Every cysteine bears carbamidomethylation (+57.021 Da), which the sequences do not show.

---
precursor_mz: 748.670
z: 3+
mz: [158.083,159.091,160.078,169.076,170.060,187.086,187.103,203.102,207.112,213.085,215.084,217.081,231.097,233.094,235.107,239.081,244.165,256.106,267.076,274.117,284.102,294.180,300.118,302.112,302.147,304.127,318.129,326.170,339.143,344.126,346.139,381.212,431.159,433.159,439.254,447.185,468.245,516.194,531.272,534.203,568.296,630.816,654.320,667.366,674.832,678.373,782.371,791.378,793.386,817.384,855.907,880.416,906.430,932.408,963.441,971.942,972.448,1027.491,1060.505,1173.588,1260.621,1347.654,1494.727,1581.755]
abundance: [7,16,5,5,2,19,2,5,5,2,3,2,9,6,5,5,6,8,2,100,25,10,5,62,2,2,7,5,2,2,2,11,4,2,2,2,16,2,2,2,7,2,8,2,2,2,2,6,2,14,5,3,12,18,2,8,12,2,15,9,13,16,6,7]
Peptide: DWMTESFSSLKDYWSSFK
How sure: very high, 99%
Mods: none; Elemental formula: C104H142N22O32S; Theoretical neutral mass: 2242.9881 Da; Intensity explained: 81%
Ion assignments: immonium W 159.091, internal-TE-CO 203.102, internal-SF-CO 207.112, internal-TE-H2O 213.085, internal-MT-H2O 215.084, internal-ES 217.081, internal-TE 231.097, internal-MT 233.094, internal-SF 235.107, a2 274.117, b2-H2O 284.102, y2 294.180, internal-TES-H2O 300.118, b2 302.112, internal-TES 318.129, y3 381.212, b3 433.159, y4 468.245, b4-H2O 516.194, b4 534.203, y10^2 630.816, y5 654.320, y13-H2O^2 782.371, y13^2 791.378, y6 817.384, y14^2 855.907, y15^2 906.430, y7 932.408, y16-NH3^2 963.441, y16^2 971.942, y16^2+i 972.448, y8 1060.505, y9 1173.588, y10 1260.621, y11 1347.654, y12 1494.727, y13 1581.755

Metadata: Digestion enzyme: trypsin.